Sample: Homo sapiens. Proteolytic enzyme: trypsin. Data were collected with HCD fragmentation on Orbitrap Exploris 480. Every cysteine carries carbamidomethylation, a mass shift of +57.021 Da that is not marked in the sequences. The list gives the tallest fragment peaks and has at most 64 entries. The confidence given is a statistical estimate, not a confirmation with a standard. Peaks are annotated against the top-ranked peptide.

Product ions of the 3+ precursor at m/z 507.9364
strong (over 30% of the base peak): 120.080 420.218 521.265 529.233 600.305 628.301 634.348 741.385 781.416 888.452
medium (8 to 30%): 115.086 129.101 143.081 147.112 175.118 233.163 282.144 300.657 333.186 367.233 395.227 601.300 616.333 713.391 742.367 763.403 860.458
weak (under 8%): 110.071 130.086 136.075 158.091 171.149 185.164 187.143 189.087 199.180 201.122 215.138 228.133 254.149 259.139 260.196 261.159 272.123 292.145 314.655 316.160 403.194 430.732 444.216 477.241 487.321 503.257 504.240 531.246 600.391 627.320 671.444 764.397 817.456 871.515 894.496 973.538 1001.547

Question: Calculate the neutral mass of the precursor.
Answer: 1520.787 Da, calculated as (m/z − 1.00728) × 3.

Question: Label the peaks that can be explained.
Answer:
- 175.118: y1
- 333.186: y3
- 420.218: y4
- 521.265: y5
- 634.348: y6
- 781.416: y7
- 894.496: y8
- 529.233: b4
- 628.301: b5
- 314.655: b5++
- 741.385: b6
- 888.452: b7
- 158.091: y1-NH3
- 259.139: y2-NH3
- 316.160: y3-NH3
- 403.194: y4-NH3
- 503.257: y5-H2O
- 504.240: y5-NH3
- 616.333: y6-H2O
- 763.403: y7-H2O
- 600.305: a5
- 713.391: a6
- 860.458: a7
- 187.143: int LT-CO
- 189.087: int TS
- 215.138: int LT
- 233.163: int LF-CO
- 261.159: int LF
- 120.080: imm F

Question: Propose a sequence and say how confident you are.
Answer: ERENVLFLTSGTR
Est. probability: 99%
Another precursor seems to contribute: AAEAAINILK [z=2] - b2 143.081, y1 147.112, y2 260.196, b3 272.123, y4 487.321, y6 671.444, y8 871.515